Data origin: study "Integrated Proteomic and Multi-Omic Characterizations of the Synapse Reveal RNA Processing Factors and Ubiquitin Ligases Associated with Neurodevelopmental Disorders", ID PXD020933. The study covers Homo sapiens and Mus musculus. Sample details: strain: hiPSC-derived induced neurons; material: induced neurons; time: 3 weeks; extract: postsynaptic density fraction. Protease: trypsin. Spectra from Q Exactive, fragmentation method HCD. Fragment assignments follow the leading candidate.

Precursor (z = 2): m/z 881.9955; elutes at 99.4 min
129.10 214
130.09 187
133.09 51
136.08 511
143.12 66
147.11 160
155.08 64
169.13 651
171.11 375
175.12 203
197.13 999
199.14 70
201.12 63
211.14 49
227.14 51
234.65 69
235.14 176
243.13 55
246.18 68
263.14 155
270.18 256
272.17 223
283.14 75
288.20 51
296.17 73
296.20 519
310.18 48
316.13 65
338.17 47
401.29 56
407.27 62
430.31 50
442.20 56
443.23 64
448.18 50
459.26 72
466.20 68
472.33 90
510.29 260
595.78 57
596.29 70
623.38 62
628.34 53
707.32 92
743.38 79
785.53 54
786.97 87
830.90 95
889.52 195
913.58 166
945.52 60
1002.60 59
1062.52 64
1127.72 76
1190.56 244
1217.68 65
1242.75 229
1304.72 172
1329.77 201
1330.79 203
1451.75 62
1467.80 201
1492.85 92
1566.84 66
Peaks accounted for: 129.10: y1-H2O+ | 130.09: y1-NH3+ | 136.08: immonium Y | 147.11: y1+ | 169.13: a2+ | 197.13: b2+ | 199.14: int(VV) | 201.12: int(SI) | 235.14: int(VY-CO) | 246.18: y2+ | 263.14: int(VY) | 296.20: b3+ | 430.31: y4+ | 459.26: b4+ | 743.38: b7-H2O+ | 889.52: y8+ | 1002.60: y9+ | 1217.68: y11+ | 1304.72: y12+ | 1467.80: y13+ | 1566.84: y14+
Suggested sequence: [Delta:H(2)C(2)]-AVVYSNTIQSIMAIVK
Certainty: 85%
Matched intensity: 51% | Bond coverage: 9 of 15 | Observed mass: 1761.976 Da | Order not fixed by the main ion series: A1-V2, N6-T7, Q9-M12, A13-I14